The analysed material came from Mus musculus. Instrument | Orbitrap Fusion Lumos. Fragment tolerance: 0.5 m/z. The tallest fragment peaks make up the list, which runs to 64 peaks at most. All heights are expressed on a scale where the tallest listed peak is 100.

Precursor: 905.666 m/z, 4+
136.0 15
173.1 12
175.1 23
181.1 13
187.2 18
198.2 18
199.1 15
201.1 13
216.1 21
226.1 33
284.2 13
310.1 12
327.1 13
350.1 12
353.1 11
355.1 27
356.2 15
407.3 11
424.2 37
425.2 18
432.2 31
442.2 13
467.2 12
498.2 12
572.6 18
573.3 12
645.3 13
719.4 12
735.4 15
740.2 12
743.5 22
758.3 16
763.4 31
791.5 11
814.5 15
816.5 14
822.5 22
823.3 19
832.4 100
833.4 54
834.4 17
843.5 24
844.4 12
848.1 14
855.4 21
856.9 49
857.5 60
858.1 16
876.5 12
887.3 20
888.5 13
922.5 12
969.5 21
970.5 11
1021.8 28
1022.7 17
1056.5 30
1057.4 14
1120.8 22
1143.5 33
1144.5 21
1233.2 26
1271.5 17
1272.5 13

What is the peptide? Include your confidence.
SQQDEGIVTVPQES[Phospho]PTASSLTLQSSHPTSDQER (90%)

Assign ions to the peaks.
175.1 y1
198.2 b2-18
216.1 b2
327.1 b3-17
432.2 y3
442.2 b4-17
645.3 b6
735.4 y6
743.5 y13(2+)
758.3 b7
832.4 y7
833.4 y7 iso1
843.5 y15(2+)
857.5 b8
922.5 y17(2+)
969.5 y8
970.5 y8 iso1
1056.5 y9
1143.5 y10
1144.5 y10 iso1
1271.5 y11
1272.5 y11 iso1

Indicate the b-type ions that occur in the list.
b2, b6, b7 and b8.